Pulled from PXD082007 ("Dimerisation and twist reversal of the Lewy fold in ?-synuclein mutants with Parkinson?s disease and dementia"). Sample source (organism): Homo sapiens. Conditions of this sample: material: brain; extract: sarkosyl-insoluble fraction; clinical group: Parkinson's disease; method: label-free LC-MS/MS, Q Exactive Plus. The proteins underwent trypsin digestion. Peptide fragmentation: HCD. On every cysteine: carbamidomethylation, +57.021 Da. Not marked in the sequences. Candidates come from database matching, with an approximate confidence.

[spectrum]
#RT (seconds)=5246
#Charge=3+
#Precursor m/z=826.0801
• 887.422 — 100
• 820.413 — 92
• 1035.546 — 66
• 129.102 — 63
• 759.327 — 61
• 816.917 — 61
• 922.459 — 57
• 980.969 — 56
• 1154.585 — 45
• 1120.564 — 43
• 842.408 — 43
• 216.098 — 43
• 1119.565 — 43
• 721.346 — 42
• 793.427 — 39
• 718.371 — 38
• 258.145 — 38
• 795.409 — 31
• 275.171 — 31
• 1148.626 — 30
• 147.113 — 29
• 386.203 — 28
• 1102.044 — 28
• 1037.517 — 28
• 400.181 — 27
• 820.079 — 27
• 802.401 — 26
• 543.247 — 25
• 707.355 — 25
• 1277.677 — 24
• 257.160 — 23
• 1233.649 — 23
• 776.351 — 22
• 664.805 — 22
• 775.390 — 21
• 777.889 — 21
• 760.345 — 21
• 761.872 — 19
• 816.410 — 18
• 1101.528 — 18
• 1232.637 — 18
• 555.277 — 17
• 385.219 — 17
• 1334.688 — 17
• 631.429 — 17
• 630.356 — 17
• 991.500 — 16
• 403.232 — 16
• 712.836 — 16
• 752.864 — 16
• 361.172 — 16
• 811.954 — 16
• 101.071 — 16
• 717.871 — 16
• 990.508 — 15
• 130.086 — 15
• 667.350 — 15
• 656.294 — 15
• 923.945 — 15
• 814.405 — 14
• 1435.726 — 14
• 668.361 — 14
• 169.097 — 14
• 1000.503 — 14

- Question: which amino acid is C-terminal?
  The residue is lysine (K).

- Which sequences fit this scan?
  REQESEKPSQELLEYNIQQK
Posterior probability: 99%

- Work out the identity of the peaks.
  101.071 imm Q
129.102 y1-18
130.086 y1-17
147.113 y1
216.098 internal-SQ
257.160 y2-18
258.145 y2-17
275.171 y2
385.219 y3-18
386.203 y3-17
403.232 y3
543.247 b4
555.277 internal-PSQEL
630.356 y5
656.294 b11-17^2+
664.805 b11^2+
668.361 internal-PSQELL
712.836 b12-17^2+
721.346 b12^2+
759.327 b6
777.889 b13^2+
793.427 y6
795.409 y13^2+
820.079 prec-18^3+
820.413 prec-17^3+
842.408 b14^2+
887.422 b7
922.459 y7
923.945 b15^2+
980.969 b16^2+
1035.546 y8
1037.517 b17^2+
1101.528 b18^2+
1148.626 y9
1277.677 y10

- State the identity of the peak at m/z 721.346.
  At m/z 721.346 the ion is b12^2+, which denotes the first 12 residues (REQESEKPSQEL), charge 2+.

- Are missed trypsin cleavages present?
  Yes, 1: after R1.

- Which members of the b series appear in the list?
  b4, b6, b7, b11, b12, b13, b14, b15, b16, b17 and b18.